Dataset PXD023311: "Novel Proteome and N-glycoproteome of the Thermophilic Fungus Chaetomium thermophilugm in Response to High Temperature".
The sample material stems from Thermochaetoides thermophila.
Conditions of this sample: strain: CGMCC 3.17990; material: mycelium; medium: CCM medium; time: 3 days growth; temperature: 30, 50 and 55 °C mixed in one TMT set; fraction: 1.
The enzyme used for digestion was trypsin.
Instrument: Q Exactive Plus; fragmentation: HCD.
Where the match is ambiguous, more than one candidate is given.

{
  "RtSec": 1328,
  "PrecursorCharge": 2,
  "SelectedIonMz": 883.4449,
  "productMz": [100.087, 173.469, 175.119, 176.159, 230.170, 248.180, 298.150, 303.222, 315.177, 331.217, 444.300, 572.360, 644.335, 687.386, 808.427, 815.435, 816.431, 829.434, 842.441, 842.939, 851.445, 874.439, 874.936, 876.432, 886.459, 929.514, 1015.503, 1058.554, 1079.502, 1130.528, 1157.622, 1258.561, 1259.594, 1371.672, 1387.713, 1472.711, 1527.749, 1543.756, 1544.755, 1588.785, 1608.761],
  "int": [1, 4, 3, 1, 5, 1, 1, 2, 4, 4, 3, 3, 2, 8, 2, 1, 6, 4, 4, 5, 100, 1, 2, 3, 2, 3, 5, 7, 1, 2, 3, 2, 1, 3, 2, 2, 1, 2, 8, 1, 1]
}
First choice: (tmt)-TLQDELEVTEGM(ox)R
Reliability: near certain, 99%
Mods: a TMT 6/10/11-plex tag on the N-terminus and oxidation on M12
Chemical formula: C70[13C]4H125N18[15N]O28S
Precursor error: -0.8 ppm
Intensity explained: 79%
Backbone bonds with an ion: 10 of 12
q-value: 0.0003
Protein's organism: Chaetomium thermophilum
Residues the ladder does not order: T9-E10, G11-M12
Marked peaks:
| m/z | ion |
|---|---|
| 851.445 | parent-CH4SO(2+) |
| 687.386 | b(4) |
| 1058.554 | b(7) |
| 816.431 | b(5) |
| 230.170 | tag ion |
| 1015.503 | y(9)-CH4SO |
| 331.217 | b(1) |
| 315.177 | y(3)-CH4SO |
| 444.300 | b(2) |
| 175.119 | y(1) |
| 1157.622 | b(8) |
| 929.514 | b(6) |
| 1371.672 | y(12)-CH4SO |
| 572.360 | b(3) |
| 644.335 | y(6)-CH4SO |
| 1130.528 | y(10)-CH4SO |
| 886.459 | y(8)-CH4SO |
| 303.222 | a(1) |
| 874.936 | parent-NH3(2+) |
| 1387.713 | b(10) |
| 874.439 | parent-H2O(2+) |
| 1079.502 | y(9) |